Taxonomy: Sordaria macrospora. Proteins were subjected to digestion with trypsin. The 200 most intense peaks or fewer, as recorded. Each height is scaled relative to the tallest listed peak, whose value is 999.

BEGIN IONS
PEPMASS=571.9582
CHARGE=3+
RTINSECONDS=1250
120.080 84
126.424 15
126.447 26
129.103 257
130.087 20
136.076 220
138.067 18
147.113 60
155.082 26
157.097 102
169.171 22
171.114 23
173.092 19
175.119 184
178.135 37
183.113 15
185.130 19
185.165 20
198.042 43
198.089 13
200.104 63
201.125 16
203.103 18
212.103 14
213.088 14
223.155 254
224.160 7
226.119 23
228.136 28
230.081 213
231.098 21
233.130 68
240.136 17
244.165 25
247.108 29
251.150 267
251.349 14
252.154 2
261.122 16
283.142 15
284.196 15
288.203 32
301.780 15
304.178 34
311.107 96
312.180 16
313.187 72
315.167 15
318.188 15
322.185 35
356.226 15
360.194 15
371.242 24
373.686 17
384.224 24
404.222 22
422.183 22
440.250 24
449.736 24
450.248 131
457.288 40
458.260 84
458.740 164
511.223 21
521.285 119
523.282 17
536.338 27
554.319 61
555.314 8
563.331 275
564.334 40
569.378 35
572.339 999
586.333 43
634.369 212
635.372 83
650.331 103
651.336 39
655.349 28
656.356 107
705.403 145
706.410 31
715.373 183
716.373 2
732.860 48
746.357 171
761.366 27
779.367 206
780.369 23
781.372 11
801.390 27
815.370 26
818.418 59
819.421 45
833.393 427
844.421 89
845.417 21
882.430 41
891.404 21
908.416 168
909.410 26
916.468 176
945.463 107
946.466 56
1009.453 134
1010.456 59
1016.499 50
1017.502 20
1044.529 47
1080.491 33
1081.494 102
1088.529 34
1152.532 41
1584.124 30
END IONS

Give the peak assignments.
175.119 y1, 521.285 y4, 650.331 y5, 779.367 y6, 908.416 y7, 1009.453 y8, 1080.491 y9, 251.150 b2, 322.185 b3, 450.248 b5, 563.331 b6, 634.369 b7, 705.403 b8, 457.288 y4-CH4SO, 586.333 y5-CH4SO, 715.373 y6-CH4SO, 761.366 y6-H2O, 844.421 y7-CH4SO, 891.404 y7-NH3, 945.463 y8-CH4SO, 1016.499 y9-CH4SO, 304.178 b3-H2O, 223.155 a2, 200.104 internal AAG, 313.187 internal LAAG, 224.160 a2+i, 252.154 b2+i, 564.334 b6+i, 635.372 b7+i, 651.336 y5+i, 706.410 b8+i, 716.373 y6-CH4SO+i, 780.369 y6+i, 781.372 y6+2i, 845.417 y7-CH4SO+i, 946.466 y8-CH4SO+i, 1010.456 y8+i, 1017.502 y9-CH4SO+i

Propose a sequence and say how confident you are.
HLAAGLAATEEEAM[Oxidation]KR, confident